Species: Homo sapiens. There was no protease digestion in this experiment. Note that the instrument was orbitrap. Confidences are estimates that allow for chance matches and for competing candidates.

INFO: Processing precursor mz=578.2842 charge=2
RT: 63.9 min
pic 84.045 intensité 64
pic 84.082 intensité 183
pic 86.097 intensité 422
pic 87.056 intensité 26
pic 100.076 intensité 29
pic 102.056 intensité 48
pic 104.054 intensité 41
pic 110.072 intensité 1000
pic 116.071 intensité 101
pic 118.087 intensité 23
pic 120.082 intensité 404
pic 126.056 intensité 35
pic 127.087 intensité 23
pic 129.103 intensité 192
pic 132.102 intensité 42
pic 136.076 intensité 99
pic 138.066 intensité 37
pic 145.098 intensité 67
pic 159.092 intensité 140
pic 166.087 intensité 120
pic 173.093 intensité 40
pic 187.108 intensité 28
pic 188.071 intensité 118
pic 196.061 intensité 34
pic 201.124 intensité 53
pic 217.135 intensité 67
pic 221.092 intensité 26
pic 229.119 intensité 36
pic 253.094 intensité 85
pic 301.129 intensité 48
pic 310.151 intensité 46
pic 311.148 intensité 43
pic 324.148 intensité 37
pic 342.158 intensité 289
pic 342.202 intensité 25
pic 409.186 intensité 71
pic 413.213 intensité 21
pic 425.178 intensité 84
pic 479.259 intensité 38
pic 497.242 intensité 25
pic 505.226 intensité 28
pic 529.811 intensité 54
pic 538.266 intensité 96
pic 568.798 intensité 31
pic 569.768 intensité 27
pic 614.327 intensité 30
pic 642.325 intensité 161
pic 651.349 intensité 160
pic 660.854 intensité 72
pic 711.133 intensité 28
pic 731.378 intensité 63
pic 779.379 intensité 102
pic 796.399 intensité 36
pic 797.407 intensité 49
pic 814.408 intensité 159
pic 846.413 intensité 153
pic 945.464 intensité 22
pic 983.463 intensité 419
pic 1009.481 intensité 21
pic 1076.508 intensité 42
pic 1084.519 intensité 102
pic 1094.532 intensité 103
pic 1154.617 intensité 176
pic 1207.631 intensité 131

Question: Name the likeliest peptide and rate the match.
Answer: ATHDLLYHW [0.99]

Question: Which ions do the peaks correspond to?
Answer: 86.097 = L/I immonium, 110.072 = H immonium, 136.076 = Y immonium, 145.098 = a2, 159.092 = W immonium, 173.093 = b2, 201.124 = internal DL-CO, 229.119 = internal DL, 253.094 = internal HD, 301.129 = internal YH, 310.151 = b3, 324.148 = y2-H2O, 342.158 = y2, 342.202 = internal DLL, 425.178 = b4, 479.259 = internal HDLL, 505.226 = y3, 538.266 = b5, 569.768 = p-NH3++, 651.349 = b6, 731.378 = y5, 796.399 = b7-H2O, 814.408 = b7, 846.413 = y6, 983.463 = y7, 1084.519 = y8